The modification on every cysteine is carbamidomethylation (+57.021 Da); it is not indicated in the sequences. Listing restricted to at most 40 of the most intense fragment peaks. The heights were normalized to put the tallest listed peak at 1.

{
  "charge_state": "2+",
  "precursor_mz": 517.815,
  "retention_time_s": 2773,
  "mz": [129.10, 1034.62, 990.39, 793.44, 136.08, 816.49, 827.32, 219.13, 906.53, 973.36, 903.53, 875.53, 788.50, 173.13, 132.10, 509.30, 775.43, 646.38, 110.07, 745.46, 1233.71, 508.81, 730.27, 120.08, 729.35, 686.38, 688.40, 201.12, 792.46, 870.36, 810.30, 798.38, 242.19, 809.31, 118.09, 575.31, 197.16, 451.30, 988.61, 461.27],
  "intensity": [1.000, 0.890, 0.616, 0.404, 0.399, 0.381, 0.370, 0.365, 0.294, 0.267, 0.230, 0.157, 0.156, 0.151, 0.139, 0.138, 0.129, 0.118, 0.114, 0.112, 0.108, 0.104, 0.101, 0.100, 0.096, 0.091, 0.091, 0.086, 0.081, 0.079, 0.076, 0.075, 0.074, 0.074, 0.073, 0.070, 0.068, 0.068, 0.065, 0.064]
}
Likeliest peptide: KLFKEVASL - 0.99
Modified residues: none; Formula: C49H83N11O13; Share of listed intensity explained: 48%; Neutral mass: 1033.615 Da; Order taken from the database: F3-E5
Fragment assignments:
* 1034.62 = precursor+
* 793.44 = y7+
* 816.49 = b7+
* 219.13 = y2+
* 906.53 = y8+
* 903.53 = b8+
* 875.53 = a8+
* 788.50 = a7+
* 132.10 = y1+
* 509.30 = precursor-NH3++
* 775.43 = y7-H2O+
* 646.38 = b5+
* 745.46 = b6+
* 508.81 = precursor-H2O++
* 120.08 = imm. F
* 201.12 = y2-H2O+
* 242.19 = b2+

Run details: The study looks for mycobacterial peptides presented by HLA molecules on THP-1 macrophages infected with BCG, to find new tuberculosis vaccine antigens. HLA class I (W6/32) peptides were eluted from infected cells under several conditions (live or heat-killed BCG, with or without IFN-gamma plus anti-IL10, harvested at 1 or 7 days). Each sample was split into two HPLC fraction pools. Recorded for this sample: organism: Homo sapiens infected with Mycobacterium bovis BCG; strain: THP-1; material: macrophage-like cells (PMA-differentiated); treatment: infection with BCG-GFP; extract: HLA class I-bound peptides (W6/32 immunoprecipitation); fraction: pooled even HPLC fractions. Protease digestion: not performed. Instrument used: Orbitrap Fusion Lumos.